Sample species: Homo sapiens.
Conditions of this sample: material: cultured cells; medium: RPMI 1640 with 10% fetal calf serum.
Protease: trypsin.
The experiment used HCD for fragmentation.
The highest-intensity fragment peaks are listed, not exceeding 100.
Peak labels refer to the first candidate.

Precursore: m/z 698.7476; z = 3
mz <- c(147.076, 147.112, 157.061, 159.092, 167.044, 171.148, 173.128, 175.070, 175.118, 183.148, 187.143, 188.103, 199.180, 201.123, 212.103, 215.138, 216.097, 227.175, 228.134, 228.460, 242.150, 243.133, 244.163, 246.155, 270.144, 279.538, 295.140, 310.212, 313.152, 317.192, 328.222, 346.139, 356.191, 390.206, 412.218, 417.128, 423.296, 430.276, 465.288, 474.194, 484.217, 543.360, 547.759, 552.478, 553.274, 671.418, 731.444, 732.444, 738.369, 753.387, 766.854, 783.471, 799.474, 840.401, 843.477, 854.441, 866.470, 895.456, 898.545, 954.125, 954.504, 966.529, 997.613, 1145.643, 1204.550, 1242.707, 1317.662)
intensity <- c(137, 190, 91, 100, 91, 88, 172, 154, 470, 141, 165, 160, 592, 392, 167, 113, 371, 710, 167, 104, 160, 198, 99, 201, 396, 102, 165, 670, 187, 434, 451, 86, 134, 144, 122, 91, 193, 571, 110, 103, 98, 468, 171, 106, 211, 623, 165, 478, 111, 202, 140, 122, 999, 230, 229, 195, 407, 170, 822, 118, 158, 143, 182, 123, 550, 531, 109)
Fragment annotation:
- y7, 799.47
- y8, 898.55
- b2, 227.18
- b3-H2O, 310.21
- y6, 671.42
- a2, 199.18
- y4, 430.28
- y12, 1242.71
- y1, 175.12
- y5, 543.36
- b3, 328.22
- y3, 317.19
- internal-TV, 201.12
- internal-NT, 216.10
- y2, 246.16
- b4-H2O, 423.30
- internal-PNT, 313.15
- y9, 997.61
- internal-TV-CO, 173.13
- internal-VQ, 228.13
- internal-PN, 212.10
- internal-LT-CO, 187.14
- internal-PNT-H2O, 295.14
- internal-NT-CO, 188.10
- internal-QL, 242.15
- internal-SS, 175.07
- internal-SS-CO, 147.08
- internal-VQQ, 356.19
- internal-PNTV, 412.22
- internal-LT, 215.14
- internal-SS-H2O, 157.06
Proposed peptide: ILTIPNTVSSAVVQQLLAAR - confident, 99%
Modifications: none
Elemental formula: C93H164N26O28
Error: +0.1 ppm
Share of listed intensity explained: 63%
Backbone bonds with an ion: 12 of 19
Protein's organism: Homo sapiens
Precursor neutral mass: 2093.221 Da
Order not shown by the fragments: I4-V8, S9-A11